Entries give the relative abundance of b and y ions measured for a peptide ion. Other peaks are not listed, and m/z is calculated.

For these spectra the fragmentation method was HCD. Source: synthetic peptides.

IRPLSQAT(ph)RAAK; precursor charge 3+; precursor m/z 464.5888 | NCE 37
147.113 999 y1+
218.150 100 y2+
270.192 629 b2+
284.184 120 b5++
367.245 160 b3+
480.329 759 b4+
567.361 320 b5+
695.420 220 b6+

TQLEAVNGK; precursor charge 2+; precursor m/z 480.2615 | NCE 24
204.134 30 y2+
230.114 769 b2+
318.177 80 y3+
343.198 110 b3+
417.246 50 y4+
429.738 40 y8++
472.240 90 b4+
488.283 160 y5+
543.277 10 b5+
617.325 340 y6+
730.409 999 y7+
858.468 10 y8+

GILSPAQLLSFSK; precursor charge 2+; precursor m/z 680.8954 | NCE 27
171.113 220 b2+
234.145 120 y2+
284.197 230 b3+
371.229 260 b4+
381.213 40 y3+
468.245 80 y4+
495.785 619 y9++
539.301 300 y10++
581.329 70 y5+
595.843 70 y11++
694.413 70 y6+
822.472 50 y7+
893.509 70 y8+
990.562 999 y9+
1077.594 529 y10+
1127.646 20 b11+
1190.678 170 y11+

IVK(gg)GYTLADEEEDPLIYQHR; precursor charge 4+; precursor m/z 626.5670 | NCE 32
175.119 240 y1+
213.160 140 b2+
312.178 150 y2+
358.696 40 y5++
388.719 40 b6++
440.236 190 y3+
455.298 50 b3+
463.764 450 y7++
521.277 150 y8++
585.799 130 y9++
603.300 999 y4+
650.320 200 y10++
675.382 60 b5+
714.841 120 y11++
716.384 490 y5+
772.355 260 y12++
776.430 420 b6+
807.873 240 y13++
829.468 150 y6+
864.415 90 y14++
889.514 140 b7+
926.521 969 y7+
1041.548 190 y8+
1170.590 90 y9+
1299.633 80 y10+

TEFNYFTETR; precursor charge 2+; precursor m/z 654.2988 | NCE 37
175.119 230 y1+
231.098 999 b2+
276.167 619 y2+
327.166 20 y5++
378.166 100 b3+
405.209 150 y3+
492.209 30 b4+
506.257 549 y4+
653.325 909 y5+
655.272 40 b5+
816.389 729 y6+
930.432 679 y7+
1077.500 859 y8+
1206.543 40 y9+

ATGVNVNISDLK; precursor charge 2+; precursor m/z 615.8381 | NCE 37
147.113 367 y1+
173.092 480 b2+
230.114 228 b3+
260.197 936 y2+
329.182 89 b4+
375.224 278 y3+
443.225 51 b5+
462.256 923 y4+
542.293 25 b6+
575.340 417 y5+
689.383 999 y6+
788.451 443 y7+
902.494 873 y8+
1001.563 76 y9+
1058.584 303 y10+